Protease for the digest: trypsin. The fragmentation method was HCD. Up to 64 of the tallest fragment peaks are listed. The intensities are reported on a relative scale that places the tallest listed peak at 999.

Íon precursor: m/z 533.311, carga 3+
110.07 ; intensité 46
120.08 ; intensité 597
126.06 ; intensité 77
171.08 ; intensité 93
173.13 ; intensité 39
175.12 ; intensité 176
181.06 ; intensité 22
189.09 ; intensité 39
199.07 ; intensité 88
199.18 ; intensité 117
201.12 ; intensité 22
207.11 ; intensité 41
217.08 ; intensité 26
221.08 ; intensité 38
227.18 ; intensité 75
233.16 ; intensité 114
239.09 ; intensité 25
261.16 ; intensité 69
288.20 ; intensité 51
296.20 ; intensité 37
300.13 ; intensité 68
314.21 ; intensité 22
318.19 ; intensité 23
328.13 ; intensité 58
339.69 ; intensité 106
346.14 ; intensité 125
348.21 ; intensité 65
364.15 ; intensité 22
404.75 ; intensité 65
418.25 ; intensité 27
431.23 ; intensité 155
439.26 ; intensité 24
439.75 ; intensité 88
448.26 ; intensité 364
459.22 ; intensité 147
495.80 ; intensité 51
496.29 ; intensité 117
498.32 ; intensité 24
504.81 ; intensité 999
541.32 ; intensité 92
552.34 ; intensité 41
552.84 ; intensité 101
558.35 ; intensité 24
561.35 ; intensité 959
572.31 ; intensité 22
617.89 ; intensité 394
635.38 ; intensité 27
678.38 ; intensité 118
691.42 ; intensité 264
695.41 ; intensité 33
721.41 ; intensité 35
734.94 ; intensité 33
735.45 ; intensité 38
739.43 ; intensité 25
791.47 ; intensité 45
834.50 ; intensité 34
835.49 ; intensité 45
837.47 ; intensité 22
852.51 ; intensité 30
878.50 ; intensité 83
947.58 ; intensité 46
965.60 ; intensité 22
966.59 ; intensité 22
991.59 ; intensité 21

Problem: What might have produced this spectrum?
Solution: ESFLLLSLHNRLR
Confidence: confident, 99%

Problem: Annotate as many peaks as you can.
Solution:
175.12 → y1 +R
288.20 → y2 +L
558.35 → y4 +NR
695.41 → y5 +H
348.21 → y5^2
404.75 → y6^2 +L
448.26 → y7^2 +S
504.81 → y8^2 +L
561.35 → y9^2 +L
617.89 → y10^2 +L
691.42 → y11^2 +F
734.94 → y12^2 +S
217.08 → b2 +ES
364.15 → b3 +F
541.32 → y4-17
678.38 → y5-17
339.69 → y5-17^2
791.47 → y6-17
878.50 → y7-17
439.26 → y7-18^2
439.75 → y7-17^2
991.59 → y8-17
495.80 → y8-18^2
496.29 → y8-17^2
552.34 → y9-18^2
552.84 → y9-17^2
199.07 → b2-18
346.14 → b3-18
459.22 → b4-18
572.31 → b5-18
189.09 → a2
173.13 → int(LS-28)
199.18 → int(LL-28)
201.12 → int(LS)
227.18 → int(LL)
233.16 → int(FL-28)
261.16 → int(FL)
296.20 → int(LLS-18)
314.21 → int(LLS)
110.07 → imm H
120.08 → imm F
735.45 → y12^2 M+1

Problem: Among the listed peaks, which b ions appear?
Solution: b2 and b3.

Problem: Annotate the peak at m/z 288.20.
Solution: The ion y2 gives the peak at m/z 288.20; it corresponds to the last 2 residues (LR), charge 1+.

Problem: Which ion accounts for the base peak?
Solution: m/z 504.81 is labelled y8^2, which refers to the last 8 residues (LSLHNRLR), charge 2+.